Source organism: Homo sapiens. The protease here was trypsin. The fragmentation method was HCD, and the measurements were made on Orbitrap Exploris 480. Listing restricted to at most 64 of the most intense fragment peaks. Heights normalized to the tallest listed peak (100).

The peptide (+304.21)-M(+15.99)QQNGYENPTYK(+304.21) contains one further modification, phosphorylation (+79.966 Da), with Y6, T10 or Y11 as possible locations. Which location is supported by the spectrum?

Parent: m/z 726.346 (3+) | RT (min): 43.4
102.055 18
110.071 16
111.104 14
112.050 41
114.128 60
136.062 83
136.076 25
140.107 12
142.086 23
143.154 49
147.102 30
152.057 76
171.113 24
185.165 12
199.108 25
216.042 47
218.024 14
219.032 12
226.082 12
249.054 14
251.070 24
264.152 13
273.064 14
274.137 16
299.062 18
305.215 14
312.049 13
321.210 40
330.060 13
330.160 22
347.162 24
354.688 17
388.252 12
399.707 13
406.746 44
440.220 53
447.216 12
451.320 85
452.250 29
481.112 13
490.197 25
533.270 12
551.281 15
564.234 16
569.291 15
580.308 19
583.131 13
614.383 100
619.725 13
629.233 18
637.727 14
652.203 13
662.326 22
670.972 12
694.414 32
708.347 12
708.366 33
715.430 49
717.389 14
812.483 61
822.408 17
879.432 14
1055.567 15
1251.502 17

The modification is located at Y6, i.e. (+304.21)-M(+15.99)QQNGY(+79.97)ENPTYK(+304.21). Judged by y4^2+ at 406.746, y3 at 715.430 and y4 at 812.483, the fit is to Y6 and not to T10. The observation of y2 at 614.383, y3 at 715.430 and y4 at 812.483 is consistent with Y6 and inconsistent with Y11.

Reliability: 99%
Interpreted peaks:
mz,ion
102.055,E immonium
136.076,Y immonium
216.042,Y(ph) immonium
305.215,intact tag
406.746,y4^2+
451.320,y1
452.250,b1
580.308,b2
614.383,y2
708.366,b3
715.430,y3
812.483,y4
822.408,b4
879.432,b5
1055.567,y6
1251.502,b7